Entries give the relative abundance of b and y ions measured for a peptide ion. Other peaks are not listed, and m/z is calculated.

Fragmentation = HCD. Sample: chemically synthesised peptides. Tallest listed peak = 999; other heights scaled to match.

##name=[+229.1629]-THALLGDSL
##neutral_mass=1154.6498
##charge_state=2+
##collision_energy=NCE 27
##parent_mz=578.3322
# mz | intensity | Annotation
937.530 | 110 | b7
765.482 | 280 | b5
652.398 | 440 | b4
539.314 | 290 | b3
512.785 | 559 | b8^2
504.266 | 250 | y5
469.269 | 999 | b7^2
468.277 | 110 | b2
411.755 | 120 | b6^2
391.182 | 60 | y4
383.245 | 380 | b5^2
326.703 | 410 | b4^2
219.134 | 240 | y2
132.102 | 40 | y1
$$$$

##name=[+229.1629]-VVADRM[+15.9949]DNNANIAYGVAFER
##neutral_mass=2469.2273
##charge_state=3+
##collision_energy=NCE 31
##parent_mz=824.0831
# mz | intensity | Annotation
1553.734 | 72 | y14
1438.707 | 698 | y13
1324.664 | 120 | y12
1210.621 | 193 | y11
1148.565 | 313 | b19^2
1139.584 | 385 | y10
1084.044 | 60 | b18^2
1071.505 | 289 | y19^2
1025.542 | 337 | y9
1021.971 | 96 | y18^2
1010.510 | 241 | b17^2
974.991 | 265 | b16^2
928.939 | 361 | y16^2
925.457 | 373 | b15^2
912.457 | 903 | y8
896.946 | 674 | b14^2
841.420 | 566 | y7
815.414 | 614 | b13^2
779.896 | 409 | b12^2
723.354 | 505 | b11^2
678.357 | 493 | y6
666.332 | 144 | b10^2
630.814 | 132 | b9^2
621.336 | 96 | y5
614.371 | 566 | b4
573.792 | 84 | b8^2
522.267 | 193 | y4
516.771 | 999 | b7^2
499.344 | 120 | b3
451.230 | 96 | y3
428.307 | 144 | b2
385.740 | 193 | b5^2
329.239 | 409 | b1
304.162 | 60 | y2
175.119 | 782 | y1
$$$$

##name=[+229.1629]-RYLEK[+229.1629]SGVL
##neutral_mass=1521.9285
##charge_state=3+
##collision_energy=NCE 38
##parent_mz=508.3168
# mz | intensity | Annotation
1137.672 | 50 | y8
974.608 | 40 | y7
861.524 | 60 | y6
791.461 | 140 | b4
732.482 | 120 | y5
696.424 | 90 | b8^2
662.419 | 70 | b3
646.890 | 470 | b7^2
618.379 | 450 | b6^2
574.863 | 50 | b5^2
569.339 | 210 | y8^2
549.335 | 50 | b2
431.266 | 50 | y6^2
396.234 | 340 | b4^2
386.271 | 160 | b1
331.713 | 100 | b3^2
288.192 | 40 | y3
275.171 | 150 | b2^2
231.170 | 340 | y2
193.639 | 450 | b1^2
132.102 | 999 | y1
$$$$

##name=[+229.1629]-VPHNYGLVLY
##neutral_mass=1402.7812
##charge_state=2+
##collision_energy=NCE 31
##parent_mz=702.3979
# mz | intensity | Annotation
1109.630 | 60 | b8
1010.562 | 90 | b7
897.478 | 50 | b6
840.457 | 30 | b5
677.393 | 40 | b4
611.861 | 30 | b9^2
563.350 | 80 | b3
555.319 | 280 | b8^2
505.785 | 789 | b7^2
449.243 | 999 | b6^2
420.732 | 150 | b5^2
329.239 | 40 | b1
295.165 | 40 | y2
182.081 | 20 | y1
$$$$

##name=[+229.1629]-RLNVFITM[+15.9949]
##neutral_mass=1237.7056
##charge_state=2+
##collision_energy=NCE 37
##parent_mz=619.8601
# mz | intensity | Annotation
1073.667 | 40 | b7
972.619 | 210 | b6
859.535 | 629 | b5
712.467 | 200 | b4
613.398 | 70 | b3
537.337 | 180 | b7^2
486.813 | 460 | b6^2
430.271 | 999 | b5^2
386.271 | 40 | b1
356.737 | 130 | b4^2
267.101 | 290 | y2
166.053 | 270 | y1
$$$$

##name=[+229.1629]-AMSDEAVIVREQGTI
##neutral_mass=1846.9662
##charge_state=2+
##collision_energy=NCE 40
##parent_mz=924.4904
# mz | intensity | Annotation
1547.773 | 40 | y14
1416.733 | 60 | y13
1214.674 | 240 | y11
1145.607 | 70 | b9
1085.631 | 180 | y10
1046.539 | 170 | b8
1014.594 | 60 | y9
933.455 | 569 | b7
858.943 | 70 | b14^2
834.386 | 689 | b6
802.442 | 90 | y7
779.908 | 50 | b12^2
763.349 | 330 | b5
715.879 | 40 | b11^2
703.373 | 90 | y6
651.358 | 70 | b10^2
634.307 | 549 | b4
519.280 | 100 | b3
432.248 | 230 | b2
301.207 | 999 | b1
233.150 | 40 | y2
$$$$

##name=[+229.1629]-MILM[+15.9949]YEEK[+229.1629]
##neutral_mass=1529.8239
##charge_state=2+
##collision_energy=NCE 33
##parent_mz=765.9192
# mz | intensity | Annotation
1170.628 | 80 | y7
1155.563 | 50 | b7
1057.544 | 80 | y6
1026.520 | 50 | b6
944.460 | 80 | y5
897.478 | 30 | b5
797.424 | 250 | y4
734.414 | 999 | b4
634.361 | 160 | y3
587.379 | 390 | b3
505.318 | 210 | y2
474.295 | 480 | b2
376.276 | 280 | y1
361.211 | 539 | b1
$$$$

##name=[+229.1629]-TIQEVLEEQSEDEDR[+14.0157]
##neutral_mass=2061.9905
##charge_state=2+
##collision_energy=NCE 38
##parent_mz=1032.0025
# mz | intensity | Annotation
1732.787 | 50 | y14
1619.703 | 30 | y13
1491.645 | 80 | y12
1362.602 | 100 | y11
1299.699 | 30 | b9
1263.534 | 110 | y10
1171.641 | 130 | b8
1150.449 | 90 | y9
1042.598 | 160 | b7
1021.407 | 130 | y8
913.556 | 210 | b6
892.364 | 100 | y7
800.472 | 430 | b5
764.306 | 90 | y6
701.403 | 699 | b4
572.361 | 400 | b3
548.231 | 180 | y4
444.302 | 430 | b2
433.204 | 649 | y3
331.218 | 849 | b1
304.162 | 290 | y2
189.135 | 999 | y1
$$$$

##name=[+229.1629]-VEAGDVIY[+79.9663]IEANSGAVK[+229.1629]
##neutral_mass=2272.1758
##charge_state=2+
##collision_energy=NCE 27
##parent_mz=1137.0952
# mz | intensity | Annotation
1897.915 | 150 | b16
1815.909 | 110 | y15
1583.756 | 120 | b12
1572.824 | 350 | y12
1473.755 | 160 | y11
1398.676 | 150 | b10
1360.671 | 310 | y10
1269.633 | 210 | b9
1156.549 | 220 | b8
1117.641 | 140 | y9
1004.557 | 200 | y8
913.519 | 410 | b7
875.515 | 340 | y7
804.478 | 170 | y6
800.435 | 420 | b6
701.367 | 979 | b5
690.435 | 220 | y5
603.403 | 180 | y4
546.381 | 160 | y3
529.318 | 320 | b3
475.344 | 250 | y2
458.281 | 320 | b2
376.276 | 999 | y1
329.239 | 310 | b1
$$$$

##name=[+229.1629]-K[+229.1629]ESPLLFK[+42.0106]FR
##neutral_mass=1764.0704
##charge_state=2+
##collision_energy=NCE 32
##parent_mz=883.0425
# mz | intensity | Annotation
1443.898 | 150 | b8
1273.792 | 320 | b7
1178.657 | 450 | y9
1126.724 | 360 | b6
1049.614 | 649 | y8
1013.640 | 290 | b5
962.582 | 410 | y7
865.529 | 70 | y6
803.503 | 440 | b3
795.987 | 290 | b9^2
752.445 | 140 | y5
722.452 | 799 | b8^2
716.471 | 619 | b2
639.361 | 170 | y4
637.400 | 509 | b7^2
587.428 | 609 | b1
563.865 | 999 | b6^2
507.323 | 529 | b5^2
492.293 | 160 | y3
322.187 | 150 | y2
175.119 | 839 | y1
$$$$

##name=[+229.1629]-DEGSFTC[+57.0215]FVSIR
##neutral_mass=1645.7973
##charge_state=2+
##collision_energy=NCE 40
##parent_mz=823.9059
# mz | intensity | Annotation
1472.693 | 60 | b11
1359.609 | 30 | b10
1302.615 | 340 | y11
1272.577 | 70 | b9
1116.551 | 50 | y9
1029.519 | 100 | y8
1026.440 | 360 | b7
882.450 | 100 | y7
866.409 | 250 | b6
781.403 | 110 | y6
765.362 | 400 | b5
621.372 | 150 | y5
618.293 | 430 | b4
531.261 | 160 | b3
474.303 | 80 | y4
474.240 | 290 | b2
375.235 | 180 | y3
345.197 | 679 | b1
288.203 | 130 | y2
175.119 | 999 | y1
$$$$